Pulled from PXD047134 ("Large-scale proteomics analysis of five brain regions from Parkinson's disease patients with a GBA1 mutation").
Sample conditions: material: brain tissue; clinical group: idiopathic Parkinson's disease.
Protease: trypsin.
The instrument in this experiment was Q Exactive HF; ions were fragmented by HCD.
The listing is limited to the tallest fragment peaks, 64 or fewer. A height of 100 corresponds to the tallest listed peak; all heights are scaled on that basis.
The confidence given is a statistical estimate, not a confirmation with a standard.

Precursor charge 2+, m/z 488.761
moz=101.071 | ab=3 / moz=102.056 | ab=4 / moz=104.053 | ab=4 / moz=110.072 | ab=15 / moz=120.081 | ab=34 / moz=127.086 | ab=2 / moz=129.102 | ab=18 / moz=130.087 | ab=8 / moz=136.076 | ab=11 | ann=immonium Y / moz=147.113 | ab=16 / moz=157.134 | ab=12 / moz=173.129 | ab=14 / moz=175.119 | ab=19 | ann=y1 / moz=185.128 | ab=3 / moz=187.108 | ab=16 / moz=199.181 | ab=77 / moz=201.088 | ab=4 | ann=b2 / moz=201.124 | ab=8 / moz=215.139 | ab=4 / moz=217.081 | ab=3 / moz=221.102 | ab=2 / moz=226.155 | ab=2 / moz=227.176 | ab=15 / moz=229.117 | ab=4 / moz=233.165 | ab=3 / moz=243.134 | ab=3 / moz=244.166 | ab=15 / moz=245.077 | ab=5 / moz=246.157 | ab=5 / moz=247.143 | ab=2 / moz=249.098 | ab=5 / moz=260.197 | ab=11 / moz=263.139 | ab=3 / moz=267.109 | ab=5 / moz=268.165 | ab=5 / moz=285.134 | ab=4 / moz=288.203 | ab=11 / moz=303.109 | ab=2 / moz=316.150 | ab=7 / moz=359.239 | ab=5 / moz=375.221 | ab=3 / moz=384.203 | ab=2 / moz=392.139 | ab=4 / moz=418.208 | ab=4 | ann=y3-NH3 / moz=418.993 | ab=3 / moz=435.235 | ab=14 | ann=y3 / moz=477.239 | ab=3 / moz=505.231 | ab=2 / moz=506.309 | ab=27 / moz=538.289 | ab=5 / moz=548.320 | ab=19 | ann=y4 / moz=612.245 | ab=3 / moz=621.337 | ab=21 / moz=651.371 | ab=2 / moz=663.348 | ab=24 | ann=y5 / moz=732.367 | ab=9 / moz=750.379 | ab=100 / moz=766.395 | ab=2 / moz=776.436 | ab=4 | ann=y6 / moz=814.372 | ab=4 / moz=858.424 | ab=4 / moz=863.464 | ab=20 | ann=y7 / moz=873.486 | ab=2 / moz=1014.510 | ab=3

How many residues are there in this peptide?
Number of residues: 8.

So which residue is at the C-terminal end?
That is arginine (R).

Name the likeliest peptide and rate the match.
[Acetyl]-ASLDLPYR
Reliability: confident, 99%
Probably co-isolated: ALEHFTDLYDIK [z=3] - y1 147.11, b2 185.13, y2 260.20, y4 538.29, y5 651.37, y6 766.40, b7 814.37, y8 1014.51